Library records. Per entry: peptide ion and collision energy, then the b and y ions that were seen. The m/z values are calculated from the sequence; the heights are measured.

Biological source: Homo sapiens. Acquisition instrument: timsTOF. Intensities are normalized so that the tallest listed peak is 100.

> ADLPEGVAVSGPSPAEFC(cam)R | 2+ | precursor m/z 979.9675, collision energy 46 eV
335.150  41% (y2)
397.208  32% (b4)
482.218  38% (y3)
583.272  45% (b6)
611.261  5% (y4)
682.341  64% (b7)
753.378  25% (b8)
779.350  38% (y6)
852.446  44% (b9)
866.383  67% (y7)
963.435  26% (y8)
996.500  20% (b11)
1020.457  100% (y9)
1107.489  29% (y10)
1180.584  19% (b13)
1206.557  5% (y11)
1277.594  6% (y12)
1277.637  33% (b14)
1376.663  5% (y13)

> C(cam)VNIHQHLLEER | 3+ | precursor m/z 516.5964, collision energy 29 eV
260.106  62% (b2)
304.162  37% (y2)
374.149  84% (b3)
433.204  45% (y3)
462.749  67% (y7++)
487.233  36% (b4)
531.278  96% (y8++)
546.288  100% (y4)
587.820  71% (y9++)
644.841  94% (y10++)
659.372  71% (y5)
694.376  89% (y11++)
752.351  60% (b6)
796.431  91% (y6)
924.490  43% (y7)

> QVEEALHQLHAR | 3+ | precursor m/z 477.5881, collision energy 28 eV
381.212  68% (y6++)
383.215  74% (y3)
437.754  30% (y7++)
473.272  26% (y8++)
496.299  68% (y4)
537.794  26% (y9++)
593.304  77% (b10++)
602.315  100% (y10++)
624.358  62% (y5)
628.823  33% (b11++)
651.849  76% (y11++)
761.417  35% (y6)
807.400  27% (b7)
874.501  23% (y7)
945.538  7% (y8)

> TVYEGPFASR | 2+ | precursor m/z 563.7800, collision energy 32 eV
480.257  23% (y4)
577.309  48% (y5)
634.331  100% (y6)
763.373  40% (y7)
926.437  24% (y8)
1025.505  9% (y9)

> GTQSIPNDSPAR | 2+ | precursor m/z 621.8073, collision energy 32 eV
343.209  53% (y3)
487.251  100% (b5)
756.363  96% (y7)
869.448  70% (y8)
956.480  39% (y9)

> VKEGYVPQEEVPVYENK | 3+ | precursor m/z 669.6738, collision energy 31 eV
357.213  22% (b3)
375.195  56% (y6++)
390.198  37% (y3)
424.729  57% (y7++)
451.243  11% (b8++)
515.764  40% (b9++)
553.262  44% (y4)
577.298  32% (b5)
580.285  94% (b10++)
652.330  14% (y5)
666.328  59% (y11++)
676.366  100% (b6)
678.346  23% (b12++)
749.383  69% (y6)
773.419  10% (b7)
848.451  39% (y7)
890.425  14% (y15++)
901.478  11% (b8)
977.494  16% (y8)
1030.520  5% (b9)
1106.536  38% (y9)
1159.563  33% (b10)
1234.595  35% (y10)
1258.631  10% (b11)

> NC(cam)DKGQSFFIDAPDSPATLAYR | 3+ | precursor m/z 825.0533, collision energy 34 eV
275.081  57% (b2)
409.219  30% (y3)
439.740  38% (y8++)
469.195  69% (b8++)
518.203  28% (b4)
522.303  68% (y4)
542.729  62% (b9++)
545.780  88% (y10++)
575.224  30% (b5)
581.299  77% (y11++)
599.271  54% (b10++)
623.351  39% (y5)
656.785  52% (b11++)
692.304  84% (b12++)
694.388  34% (y6)
703.283  41% (b6)
740.830  100% (b13++)
768.888  41% (y14++)
790.315  51% (b7)
791.441  86% (y7)
798.343  40% (b14++)
841.859  36% (b15++)
878.473  34% (y8)
937.383  51% (b8)
993.500  29% (y9)
1068.489  51% (b20++)
1084.452  31% (b9)
1090.553  40% (y10)
1161.590  21% (y11)
1197.536  49% (b10)
1276.617  19% (y12)
1312.563  34% (b11)
1383.600  30% (b12)

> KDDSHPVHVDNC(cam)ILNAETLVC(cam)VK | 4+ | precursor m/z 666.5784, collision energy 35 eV
246.181  43% (y2)
359.156  27% (b3)
360.210  58% (y6++)
390.188  24% (b7++)
406.212  85% (y3)
505.280  42% (y4)
508.251  57% (b9++)
517.271  28% (y9++)
565.765  40% (b10++)
583.247  30% (b5)
618.364  96% (y5)
622.786  44% (b11++)
680.300  18% (b6)
702.802  100% (b12++)
719.412  24% (y6)
759.344  42% (b13++)
779.368  36% (b7)
815.886  27% (b14++)
848.455  28% (y7)
872.907  55% (b15++)
908.426  34% (b16++)
919.492  68% (y8)
1015.496  31% (b9)
1033.535  14% (y9)
1146.619  4% (y10)

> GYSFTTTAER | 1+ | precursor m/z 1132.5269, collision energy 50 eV
375.199  100% (y3)
476.246  64% (y4)
556.240  45% (b5)
758.336  58% (b7)
825.410  65% (y7)
912.442  63% (y8)

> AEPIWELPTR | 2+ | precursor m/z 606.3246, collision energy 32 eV
298.140  25% (b3)
373.219  39% (y3)
486.303  24% (y4)
597.303  7% (b5)
615.346  27% (y5)
726.346  8% (b6)
801.425  100% (y6)
914.509  11% (y7)
1011.562  28% (y8)

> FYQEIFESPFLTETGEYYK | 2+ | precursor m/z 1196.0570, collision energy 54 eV
310.176  88% (y2)
311.139  46% (b2)
439.198  37% (b3)
473.239  100% (y3)
568.240  61% (b4)
602.282  35% (y4)
659.304  31% (y5)
681.324  63% (b5)
760.351  61% (y6)
828.393  39% (b6)
889.394  43% (y7)
957.435  6% (b7)
990.441  41% (y8)
1044.467  22% (b8)
1103.526  44% (y9)
1250.594  6% (y10)
1347.647  39% (y11)
1563.721  12% (y13)

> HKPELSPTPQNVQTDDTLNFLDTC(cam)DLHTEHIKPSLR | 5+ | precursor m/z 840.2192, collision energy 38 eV
266.161  48% (b2)
395.216  50% (b7++)
472.288  57% (y4)
558.296  47% (b10++)
600.383  81% (y5)
615.317  50% (b11++)
664.852  41% (b12++)
665.883  31% (y11++)
692.373  43% (b6)
713.467  30% (y6)
723.397  100% (y12++)
728.881  48% (b13++)
779.405  42% (b14++)
789.425  31% (b7)
850.526  35% (y7)
853.936  63% (y14++)
890.473  86% (b8)
911.449  65% (y15++)
944.955  50% (b17++)
967.991  31% (y16++)
979.568  25% (y8)
1001.497  43% (b18++)
1041.526  46% (y17++)
1058.519  39% (b19++)
1080.616  37% (y9)
1098.547  69% (y18++)
1229.627  37% (b11)
1263.126  22% (y21++)
1371.164  66% (y23++)